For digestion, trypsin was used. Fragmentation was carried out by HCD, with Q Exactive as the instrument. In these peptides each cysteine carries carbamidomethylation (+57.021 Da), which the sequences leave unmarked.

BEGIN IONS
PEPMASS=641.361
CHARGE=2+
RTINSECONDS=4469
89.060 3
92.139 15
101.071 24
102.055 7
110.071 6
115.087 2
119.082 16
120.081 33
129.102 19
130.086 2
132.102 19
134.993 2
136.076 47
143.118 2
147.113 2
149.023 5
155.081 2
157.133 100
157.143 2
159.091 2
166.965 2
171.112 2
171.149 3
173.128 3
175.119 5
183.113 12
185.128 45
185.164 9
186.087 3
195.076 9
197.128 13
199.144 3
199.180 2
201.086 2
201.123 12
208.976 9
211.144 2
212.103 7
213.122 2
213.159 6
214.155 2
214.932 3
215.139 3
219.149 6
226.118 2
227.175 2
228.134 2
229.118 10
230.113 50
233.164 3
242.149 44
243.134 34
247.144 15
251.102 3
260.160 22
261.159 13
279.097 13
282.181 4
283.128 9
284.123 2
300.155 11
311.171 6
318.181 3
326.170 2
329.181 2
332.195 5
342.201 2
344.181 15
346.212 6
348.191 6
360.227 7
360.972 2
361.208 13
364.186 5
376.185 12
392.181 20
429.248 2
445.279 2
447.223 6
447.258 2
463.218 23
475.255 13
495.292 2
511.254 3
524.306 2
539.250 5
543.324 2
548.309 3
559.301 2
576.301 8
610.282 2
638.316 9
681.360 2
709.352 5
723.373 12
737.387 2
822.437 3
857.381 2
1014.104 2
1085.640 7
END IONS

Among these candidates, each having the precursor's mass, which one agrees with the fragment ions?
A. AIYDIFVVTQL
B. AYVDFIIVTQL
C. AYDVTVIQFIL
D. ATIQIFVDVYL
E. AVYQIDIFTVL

The answer is A. b and y ions matched in the spectrum: 9 for A, 5 for B, 1 for C, 1 for D and 2 for E.

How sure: 0.99
What each peak is: {"a2": 157.13, "internal TQ": 230.11, "immonium Y": 136.08, "b2": 185.13, "y2-H2O": 242.15, "y2-NH3": 243.13, "immonium F": 120.08, "immonium Q": 101.07, "b4": 463.22, "y2": 260.16, "internal IYD": 392.18, "y1": 132.10, "y3-NH3": 344.18, "internal FV": 247.14, "y3": 361.21, "internal IF": 261.16, "internal YD": 279.10, "internal DIFV": 475.26, "internal VT": 201.12, "internal DIF": 376.19, "internal VT-H2O": 183.11, "b6": 723.37, "internal DI": 229.12, "b5": 576.30, "internal IFV": 360.23, "internal TQ-H2O": 212.10, "internal FV-CO": 219.15, "b3": 348.19, "internal FVV": 346.21, "internal VTQ-H2O": 311.17, "internal YDIF": 539.25, "a5": 548.31, "internal IF-CO": 233.16, "internal VT-CO": 173.13, "b7": 822.44, "internal VV-CO": 171.15, "internal YD-CO": 251.10, "internal VV": 199.14, "internal VTQ": 329.18, "internal FVVT": 447.26}